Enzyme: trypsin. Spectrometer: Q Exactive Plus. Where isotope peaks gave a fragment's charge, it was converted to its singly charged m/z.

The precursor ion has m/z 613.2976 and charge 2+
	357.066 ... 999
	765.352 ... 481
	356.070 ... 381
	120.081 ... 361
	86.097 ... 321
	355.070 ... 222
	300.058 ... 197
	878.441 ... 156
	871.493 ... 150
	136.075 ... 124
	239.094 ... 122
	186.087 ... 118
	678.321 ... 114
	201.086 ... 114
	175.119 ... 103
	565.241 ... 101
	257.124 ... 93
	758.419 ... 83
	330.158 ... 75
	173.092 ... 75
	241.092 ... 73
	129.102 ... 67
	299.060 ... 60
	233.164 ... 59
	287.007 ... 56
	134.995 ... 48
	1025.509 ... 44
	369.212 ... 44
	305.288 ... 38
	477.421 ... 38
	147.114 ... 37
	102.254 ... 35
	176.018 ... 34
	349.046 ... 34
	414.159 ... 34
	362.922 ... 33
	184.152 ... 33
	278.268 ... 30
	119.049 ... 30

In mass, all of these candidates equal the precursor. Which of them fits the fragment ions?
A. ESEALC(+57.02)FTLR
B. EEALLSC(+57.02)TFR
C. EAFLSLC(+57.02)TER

EAFLSLC(+57.02)TER, candidate C. Matched b and y ion counts: 1 for A, 1 for B and 7 for C.

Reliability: firm
Annotated peaks: y1 at 175.12, y4 at 565.24, y5 at 678.32, y6 at 765.35, y7 at 878.44, y8 at 1025.51, b2 at 201.09, a2 at 173.09, imm(L/I) at 86.10, imm(F) at 120.08